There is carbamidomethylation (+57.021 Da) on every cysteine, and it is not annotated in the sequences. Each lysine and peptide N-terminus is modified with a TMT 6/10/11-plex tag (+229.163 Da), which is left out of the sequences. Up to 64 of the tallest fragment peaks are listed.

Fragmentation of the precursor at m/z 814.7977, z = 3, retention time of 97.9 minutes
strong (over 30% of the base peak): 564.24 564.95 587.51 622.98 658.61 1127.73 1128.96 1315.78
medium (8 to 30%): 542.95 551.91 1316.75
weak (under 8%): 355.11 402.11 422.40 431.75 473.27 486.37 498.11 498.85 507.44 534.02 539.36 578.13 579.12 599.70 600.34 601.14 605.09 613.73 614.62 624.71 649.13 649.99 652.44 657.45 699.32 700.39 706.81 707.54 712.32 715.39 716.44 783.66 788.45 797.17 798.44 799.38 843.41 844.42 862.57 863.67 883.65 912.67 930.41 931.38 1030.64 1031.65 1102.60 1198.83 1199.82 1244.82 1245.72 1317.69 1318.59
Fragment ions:
862.57	y5
1030.64	y7
1127.73	y8
564.24	y8²⁺
1198.83	y9
486.37	b2
715.39	b4
843.41	b5
930.41	b6
1031.65	b7
551.91	b8²⁺
1244.82	b10
622.98	b10²⁺
1315.78	b11
658.61	b11²⁺
542.95	b8-H2O²⁺
587.51	b9²⁺ or b3
716.44	b4 isotope
844.42	b5 isotope
863.67	y5 isotope
931.38	b6 isotope
1245.72	b10 isotope
1316.75	b11 isotope
Assignment: QQTQQSTAAAAPPAPILYK
ID confidence: near certain
Chemical formula: C104[13C]8H182N26[15N]2O32 | Theoretical neutral mass: 2441.3684 Da | Precursor error: +1.2 ppm | Intensity explained: 70% | Backbone bonds with an ion: 10 of 18 | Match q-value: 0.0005 | Species: Paratrimastix pyriformis | Termini: one end was not made by the enzyme | Order not shown by the fragments: Q1-Q2, T3-Q4, P13-A14, P15-K19

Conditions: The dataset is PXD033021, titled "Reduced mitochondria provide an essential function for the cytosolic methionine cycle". The sample was taken from Paratrimastix pyriformis. Experimental condition: material: cells; tmt channels: differential centrifugation subcellular fractions (LOPIT). The protease here was trypsin. Recorded with CID fragmentation (instrument: Orbitrap Fusion). The fragment scans are low resolution (about ±0.5 m/z).